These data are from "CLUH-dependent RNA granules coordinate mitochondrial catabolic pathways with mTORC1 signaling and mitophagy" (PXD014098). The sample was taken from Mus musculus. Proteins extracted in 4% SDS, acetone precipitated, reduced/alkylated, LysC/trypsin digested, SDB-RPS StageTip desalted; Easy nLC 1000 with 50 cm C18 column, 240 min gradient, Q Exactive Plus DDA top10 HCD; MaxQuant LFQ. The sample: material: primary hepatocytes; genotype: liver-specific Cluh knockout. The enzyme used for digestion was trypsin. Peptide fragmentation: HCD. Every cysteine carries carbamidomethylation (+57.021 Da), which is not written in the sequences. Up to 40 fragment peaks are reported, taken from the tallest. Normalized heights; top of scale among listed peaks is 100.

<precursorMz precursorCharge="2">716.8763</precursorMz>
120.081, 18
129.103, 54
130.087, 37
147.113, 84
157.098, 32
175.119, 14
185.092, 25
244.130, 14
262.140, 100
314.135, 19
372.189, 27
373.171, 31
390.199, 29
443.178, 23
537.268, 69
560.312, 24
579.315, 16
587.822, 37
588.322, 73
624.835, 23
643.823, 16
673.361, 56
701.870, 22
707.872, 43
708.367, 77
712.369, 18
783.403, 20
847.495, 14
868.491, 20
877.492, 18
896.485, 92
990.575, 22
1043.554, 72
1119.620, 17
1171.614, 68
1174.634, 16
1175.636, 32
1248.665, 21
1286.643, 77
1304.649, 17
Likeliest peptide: SPEELRAIFQDK
Posterior probability: 0.99
Modified residues: none | Monoisotopic mass: 1431.7358 Da | Error: +1.6 ppm | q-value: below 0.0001 | Protein: Thiosulfate sulfurtransferase (Tst, P52196) | Position in protein: 225-236 | Neutral mass: 1431.738 Da
Assigned peaks: immonium F 120.081, y1-H2O 129.103, y1-NH3 130.087, y1 147.113, a2 157.098, b2 185.092, y2-H2O 244.130, y2 262.140, b3 314.135, y3-H2O 372.189, y3-NH3 373.171, y3 390.199, b4 443.178, y4 537.268, y9 2+ 560.312, y10 2+ 624.835, b11 2+ 643.823, y11 2+ 673.361, parent-H2O 2+ 707.872, parent-NH3 2+ 708.367, b6 712.369, b7 783.403, a8 868.491, y7 877.492, b8 896.485, y8 990.575, b9 1043.554, y9 1119.620, b10 1171.614, y10 1248.665, b11 1286.643